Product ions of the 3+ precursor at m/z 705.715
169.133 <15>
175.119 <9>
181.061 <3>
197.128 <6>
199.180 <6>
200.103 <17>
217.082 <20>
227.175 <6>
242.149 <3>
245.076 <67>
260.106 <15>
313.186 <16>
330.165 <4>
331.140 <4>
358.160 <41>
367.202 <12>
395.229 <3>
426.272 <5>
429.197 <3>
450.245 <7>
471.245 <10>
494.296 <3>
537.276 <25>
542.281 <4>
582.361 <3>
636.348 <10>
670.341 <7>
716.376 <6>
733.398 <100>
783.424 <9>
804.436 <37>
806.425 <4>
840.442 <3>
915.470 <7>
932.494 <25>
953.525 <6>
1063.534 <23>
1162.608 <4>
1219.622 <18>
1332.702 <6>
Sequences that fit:
1) DELIAQLLGVMQAPVSGFAR (very strong)
PTMs: none
Calculated mass: 2114.1194 Da
Intensity explained: 96%
Bond coverage: 16 of 19
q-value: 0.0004
From protein: Large ribosomal subunit protein uL10 (rplJ, Q1LI18)
Observed mass: 2114.123 Da
Stretches of unproven order: D1-E2, G17-A19
Matched peaks: 175.119 y1; 450.245 y4; 537.276 y5; 636.348 y6; 733.398 y7; 367.202 y7 2+; 804.436 y8; 932.494 y9; 1063.534 y10; 1162.608 y11; 1219.622 y12; 1332.702 y13; 245.076 b2; 358.160 b3; 471.245 b4; 542.281 b5; 670.341 b6; 783.424 b7; 953.525 b9; 716.376 y7-NH3; 915.470 y9-NH3; 217.082 a2; 330.165 a3; 169.133 internal-PV-CO; 197.128 internal-PV; 199.180 internal-LI-CO; 200.103 internal-AQ; 227.175 internal-LI; 242.149 internal-QL; 260.106 internal-MQ; 313.186 internal-IAQ; 331.140 internal-MQA; 426.272 internal-LIAQ

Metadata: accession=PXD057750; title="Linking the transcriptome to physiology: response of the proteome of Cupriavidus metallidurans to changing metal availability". Sample origin: Cupriavidus metallidurans CH34. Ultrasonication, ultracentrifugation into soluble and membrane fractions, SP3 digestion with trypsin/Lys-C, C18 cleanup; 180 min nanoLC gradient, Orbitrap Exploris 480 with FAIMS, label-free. Sample conditions: medium: Tris-buffered mineral salt medium with sodium gluconate. Peptides were produced with trypsin as the protease. Spectra were recorded on Orbitrap Exploris 480 using HCD fragmentation.